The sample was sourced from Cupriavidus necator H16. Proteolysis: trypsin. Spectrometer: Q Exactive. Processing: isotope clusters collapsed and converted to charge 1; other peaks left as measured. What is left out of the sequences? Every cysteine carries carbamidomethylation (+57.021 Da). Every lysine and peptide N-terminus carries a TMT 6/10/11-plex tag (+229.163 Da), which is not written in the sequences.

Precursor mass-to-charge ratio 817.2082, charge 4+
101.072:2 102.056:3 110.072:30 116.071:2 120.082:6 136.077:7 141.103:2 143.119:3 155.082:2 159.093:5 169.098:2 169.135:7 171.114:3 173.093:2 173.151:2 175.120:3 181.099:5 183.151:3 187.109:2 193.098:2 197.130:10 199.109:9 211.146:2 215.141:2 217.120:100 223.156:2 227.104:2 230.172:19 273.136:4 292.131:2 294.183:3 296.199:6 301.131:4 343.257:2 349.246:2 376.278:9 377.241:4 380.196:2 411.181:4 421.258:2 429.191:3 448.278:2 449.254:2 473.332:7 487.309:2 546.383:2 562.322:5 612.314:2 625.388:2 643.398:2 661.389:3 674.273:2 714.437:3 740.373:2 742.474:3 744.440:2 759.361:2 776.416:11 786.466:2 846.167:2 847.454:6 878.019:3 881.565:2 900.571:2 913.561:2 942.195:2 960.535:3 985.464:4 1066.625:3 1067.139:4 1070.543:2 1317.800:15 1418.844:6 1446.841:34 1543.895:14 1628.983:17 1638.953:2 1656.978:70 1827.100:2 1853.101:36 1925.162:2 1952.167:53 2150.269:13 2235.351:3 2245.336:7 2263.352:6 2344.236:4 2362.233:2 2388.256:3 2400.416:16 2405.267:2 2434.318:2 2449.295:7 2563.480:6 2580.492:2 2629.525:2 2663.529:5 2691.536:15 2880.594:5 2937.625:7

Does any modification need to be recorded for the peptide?
No, there is none to report.

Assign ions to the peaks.
217.12: y2
377.24: b1
448.28: b2
562.32: b3
661.39: b4
776.42: b5
847.45: b6
960.54: b7
1317.80: b8
1446.84: b9
1543.90: b10
1656.98: b11
1853.10: b13
1952.17: b14
2150.27: b16
2263.35: b17
2400.42: b18
2563.48: b19
2691.54: b20
102.06: y1-H2O
199.11: y2-H2O
985.46: y9-H2O
1066.63: b16-H2O^2
2245.34: b17-H2O
349.25: a1
1418.84: a9
1628.98: a11
2235.35: a17
2663.53: a20
143.12: internal GI-CO
169.14: internal PV-CO
171.11: internal GI
183.15: internal PI-CO
197.13: internal PV
211.15: internal PI
215.14: internal TI
227.10: internal EP
273.14: internal HY-CO
292.13: internal YQ
296.20: internal PVV
301.13: internal HY
429.19: internal HYQ
449.25: internal PTIH
487.31: internal KE
612.31: internal PTIHY
740.37: internal PTIHYQ
101.07: imm Q
110.07: imm H
120.08: imm F
136.08: imm Y
230.17: tag ion

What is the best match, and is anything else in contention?
FANVDAIKEPIPVVPTIHYQMGGIPT, 0.99